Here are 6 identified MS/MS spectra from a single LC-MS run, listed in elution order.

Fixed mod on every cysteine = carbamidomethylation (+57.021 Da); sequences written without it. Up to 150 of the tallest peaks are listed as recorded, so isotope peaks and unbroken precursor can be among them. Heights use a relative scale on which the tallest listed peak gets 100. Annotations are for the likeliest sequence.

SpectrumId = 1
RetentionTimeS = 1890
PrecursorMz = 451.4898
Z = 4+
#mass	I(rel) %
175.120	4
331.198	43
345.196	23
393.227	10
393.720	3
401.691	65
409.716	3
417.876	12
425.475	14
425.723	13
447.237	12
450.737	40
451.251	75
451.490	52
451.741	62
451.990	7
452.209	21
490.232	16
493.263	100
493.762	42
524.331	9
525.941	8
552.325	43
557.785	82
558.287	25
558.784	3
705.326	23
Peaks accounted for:
175.120 y1 +R
393.720 y7^2+
493.263 y10^2+ +GAA
557.785 y11^2+ +E
417.876 y12^3+ +H
525.941 y15^3+ +RPA
552.325 b5
345.196 b6^2+ +H
409.716 b7^2+ +E
524.331 a5
447.237 prec-NH3^4+
451.490 prec^4+
451.741 prec^4+ 13C
451.990 prec^4+ 13C2
493.762 y10^2+ 13C
558.287 y11^2+ 13C
558.784 y11^2+ 13C2
What it could be:
1. NLRPAHEGAATGERPAR, strong
Chemical formula: C74H123N29O24
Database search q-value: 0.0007
From protein: Pseudouridine synthase (rluB, A0A140FWP7)
Taxon: Pseudomonas putida

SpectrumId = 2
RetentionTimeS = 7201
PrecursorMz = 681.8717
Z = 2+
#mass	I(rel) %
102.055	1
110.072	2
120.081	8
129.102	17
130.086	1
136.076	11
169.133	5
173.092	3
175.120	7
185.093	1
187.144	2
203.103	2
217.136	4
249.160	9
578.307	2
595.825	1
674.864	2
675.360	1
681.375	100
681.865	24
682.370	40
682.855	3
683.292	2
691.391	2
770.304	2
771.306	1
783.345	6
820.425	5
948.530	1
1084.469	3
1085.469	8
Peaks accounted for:
175.120 y1 +R
578.307 y5
691.391 y6 +L
948.530 y8 +KE
173.092 b2 +TA
102.055 immonium E
120.081 immonium F
What it could be:
1. TALEKELGAQFR, very strong
Chemical formula: C60H99N17O19
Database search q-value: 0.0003
From protein: 2-ketoaldonate reductase / hydroxypyruvate/glyoxylate reductase (ghrB, Q88NF1)
Taxon: Pseudomonas putida

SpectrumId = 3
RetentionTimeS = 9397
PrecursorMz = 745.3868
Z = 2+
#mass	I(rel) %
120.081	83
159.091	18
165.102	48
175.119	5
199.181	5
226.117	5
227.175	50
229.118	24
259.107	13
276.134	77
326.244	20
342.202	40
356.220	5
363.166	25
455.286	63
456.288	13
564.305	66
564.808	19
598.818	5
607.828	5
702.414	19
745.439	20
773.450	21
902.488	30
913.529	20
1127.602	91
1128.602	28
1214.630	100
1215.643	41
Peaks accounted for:
175.119 y1 +R
702.414 y6
773.450 y7 +A
902.488 y8 +E
1127.602 y10 +PQ
564.305 y10^2+
1214.630 y11 +S
607.828 y11^2+
276.134 b2 +FQ
363.166 b3 +S
598.818 y11-H2O^2+
259.107 b2-NH3
199.181 int(LL-CO)
226.117 int(PQ)
227.175 int(LL)
356.220 int(ELL)
120.081 immonium F
564.808 y10^2+ 13C
1128.602 y10 13C
1215.643 y11 13C
What it could be:
1. FQSPQEATAELLR, very strong
Chemical formula: C65H104N18O22
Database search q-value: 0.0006
From protein: Citrate synthase (prpC, Q88KF5)
Taxon: Pseudomonas putida

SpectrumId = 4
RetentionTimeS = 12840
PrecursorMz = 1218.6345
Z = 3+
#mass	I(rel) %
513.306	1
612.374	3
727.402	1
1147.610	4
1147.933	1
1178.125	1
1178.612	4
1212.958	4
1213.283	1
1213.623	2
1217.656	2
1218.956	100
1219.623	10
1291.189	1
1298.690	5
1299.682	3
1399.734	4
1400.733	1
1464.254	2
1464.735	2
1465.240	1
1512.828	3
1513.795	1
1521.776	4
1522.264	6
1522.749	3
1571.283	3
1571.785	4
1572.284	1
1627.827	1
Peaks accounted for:
1298.690 y11
1399.734 y12 +T
1512.828 y13 +I
1178.125 y21^2+
1464.254 y26^2+
1521.776 y27^2+ +D
1571.283 y28^2+ +V
1627.827 y29^2+ +L
513.306 b5
612.374 b6 +V
727.402 b7 +D
1178.612 b22^2+
1291.189 b24^2+ +PK
1212.958 prec-NH3^3+
1213.283 prec-NH3^3+ 13C
1213.623 prec-NH3^3+ 13C2
1299.682 y11 13C
1400.733 y12 13C
1571.785 y28^2+ 13C
1572.284 y28^2+ 13C2
What it could be:
1. VDGKLVDACDLISNDATLQIITPKDEEGLEIIR, strong
Chemical formula: C157H265N41O56S
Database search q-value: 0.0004
From protein: Threonine--tRNA ligase (thrS, Q88K27)
Taxon: Pseudomonas putida

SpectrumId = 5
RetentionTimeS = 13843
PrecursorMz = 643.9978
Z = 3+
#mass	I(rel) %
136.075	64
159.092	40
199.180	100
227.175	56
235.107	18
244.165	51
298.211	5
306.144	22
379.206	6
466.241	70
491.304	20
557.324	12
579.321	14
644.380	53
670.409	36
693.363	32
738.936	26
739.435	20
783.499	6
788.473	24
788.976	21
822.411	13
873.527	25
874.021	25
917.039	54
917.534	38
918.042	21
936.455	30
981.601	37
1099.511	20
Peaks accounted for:
379.206 y3 +FGR
466.241 y4 +S
579.321 y5 +L
693.363 y6 +N
822.411 y7 +E
936.455 y8 +N
1099.511 y9 +Y
227.175 b2 +LL
298.211 b3 +A
199.180 a2
235.107 int(AY)
306.144 int(AYA)
136.075 immonium Y
159.092 immonium W
What it could be:
1. LLAYALWYNENLSFGR, very strong
Chemical formula: C92H132N22O24
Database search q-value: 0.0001
From protein: YaeQ family protein (PP_1476, Q88MU2)
Taxon: Pseudomonas putida
Looks chimeric with: LIEGNFFEPTILVDVPK [z=3] - y2 244.165, y5 557.324, y6 670.409, y7 783.499, y9 981.601

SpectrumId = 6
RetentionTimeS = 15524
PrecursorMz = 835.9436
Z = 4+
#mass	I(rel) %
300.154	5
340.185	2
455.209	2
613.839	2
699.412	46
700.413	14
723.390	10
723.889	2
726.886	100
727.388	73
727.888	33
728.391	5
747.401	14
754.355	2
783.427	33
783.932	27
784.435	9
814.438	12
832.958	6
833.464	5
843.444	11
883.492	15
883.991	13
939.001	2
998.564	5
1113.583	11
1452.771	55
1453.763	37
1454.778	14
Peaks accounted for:
699.412 y6
814.438 y7 +D
998.564 y9 +AI
1113.583 y10 +D
613.839 y11^2+ +I
1452.771 y13 +PE
726.886 y13^2+
783.427 y14^2+ +I
832.958 y15^2+ +V
883.492 y16^2+ +T
843.444 b8
939.001 y17-NH3^2+
300.154 int(DLA)
340.185 int(IPE)
700.413 y6 13C
727.388 y13^2+ 13C
727.888 y13^2+ 13C2
728.391 y13^2+ 13C3
783.932 y14^2+ 13C
784.435 y14^2+ 13C2
833.464 y15^2+ 13C
883.991 y16^2+ 13C
1453.763 y13 13C
1454.778 y13 13C2
What it could be:
1. LAISTLEDLAEGSFQTVIPEIDAIDPAKVER, strong
Chemical formula: C148H242N36O51
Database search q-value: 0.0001
From protein: 2-oxoglutarate dehydrogenase E1 component (sucA, Q88FA9)
Taxon: Pseudomonas putida

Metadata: Taxonomy: Pseudomonas putida KT2440. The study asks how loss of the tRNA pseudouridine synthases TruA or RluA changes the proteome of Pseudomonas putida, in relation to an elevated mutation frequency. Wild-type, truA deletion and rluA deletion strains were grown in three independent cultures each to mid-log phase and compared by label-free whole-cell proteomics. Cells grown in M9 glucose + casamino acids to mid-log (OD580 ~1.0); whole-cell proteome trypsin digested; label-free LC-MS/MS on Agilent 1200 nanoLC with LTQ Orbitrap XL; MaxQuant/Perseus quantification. Sample conditions: strain: PaW85 (KT2440 isogenic); material: whole cells; genotype: truA deletion; medium: M9 glucose + casamino acids; time: mid-log phase. The peptides come from proteins digested with trypsin. Spectra were acquired on LTQ Orbitrap XL.